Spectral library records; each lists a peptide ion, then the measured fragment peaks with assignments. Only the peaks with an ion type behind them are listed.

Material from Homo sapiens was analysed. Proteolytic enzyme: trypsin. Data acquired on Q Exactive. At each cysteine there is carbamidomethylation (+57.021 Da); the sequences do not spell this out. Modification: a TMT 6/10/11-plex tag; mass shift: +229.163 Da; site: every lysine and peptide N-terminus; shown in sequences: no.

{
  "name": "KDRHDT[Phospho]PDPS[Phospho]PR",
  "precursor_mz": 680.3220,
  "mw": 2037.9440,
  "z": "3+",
  "mz_array": [703.386,438.248,597.346,272.173,555.827,752.375,230.171,175.121,650.327,536.226,546.819,429.782,110.072],
  "intensity_array": [100,92,72,31,23,21,16,12,8,7,6,3,2],
  "assignment": ["b8-98^2+","y4-98","b6-98^2+","y2","b5^2+","b8^2+","intact tag","y1","y6-98","y4","b5-18^2+","b3^2+","immonium H"]
}
Confidence in the match: 99%

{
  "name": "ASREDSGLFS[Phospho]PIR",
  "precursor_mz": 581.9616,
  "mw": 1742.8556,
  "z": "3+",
  "mz_array": [549.302,394.710,631.325,175.120,385.257,858.486,679.850,523.279,736.388,601.348,596.814,230.171,120.082,915.437,466.738,112.087],
  "intensity_array": [100,38,37,20,19,15,13,11,8,8,7,7,6,5,4,2],
  "assignment": ["parent-98^3+","b5^2+","b10-98^2+","y1","y3","y8-98","b11-98^2+","b8^2+","b12-98^2+","y5-98","b9^2+","intact tag","immonium F","b7-17","b7^2+","immonium R-17"]
}
Confidence in the match: 99%

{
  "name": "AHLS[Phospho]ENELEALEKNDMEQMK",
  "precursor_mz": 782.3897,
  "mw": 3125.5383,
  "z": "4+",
  "mz_array": [496.751,962.492,897.973,432.230,862.454,805.912,545.739,1019.033,553.292,376.274,230.169,617.815,741.391,953.486,110.071,635.372,438.264,507.314,104.053,481.217,653.332,895.448,764.415,666.800,310.688,375.204,551.348,602.279,796.902,1083.552],
  "intensity_array": [100,75,64,49,44,44,41,31,29,28,25,25,25,24,22,19,18,17,17,17,14,13,12,12,11,11,10,10,10,9],
  "assignment": ["b7-98^2+","y12^2+","y11^2+","b6-98^2+","y10^2+","y9^2+","b7^2+","y13^2+","b8-98^2+","y1","intact tag","b9-98^2+","y8^2+","y12-18^2+","immonium H","y3","b2","y2","immonium M","b6^2+","b10-98^2+","y5","y4","b9^2+","b4-98^2+","b5-98^2+","b3","b8^2+","y9-18^2+","y14^2+"]
}
Confidence in the match: 99%

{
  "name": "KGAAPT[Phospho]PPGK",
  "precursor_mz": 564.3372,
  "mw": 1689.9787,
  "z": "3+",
  "mz_array": [483.813,531.678,627.406,393.767,530.353,314.206,358.248,786.527,230.171,433.299,715.491,710.444,966.617,265.680,758.534,807.494,442.294,376.278,404.251,687.497],
  "intensity_array": [100,54,51,33,29,15,14,14,11,7,7,5,5,5,4,4,4,4,3,2],
  "assignment": ["b6-98^2+","parent-98^3+","y4","b4^2+","y3","y4^2+","b3^2+","b4","intact tag","y2","b3","y5-98","b6-98","y3^2+","a4","y6-98","b5^2+","y1","y6-98^2+","a3"]
}
Confidence in the match: 99%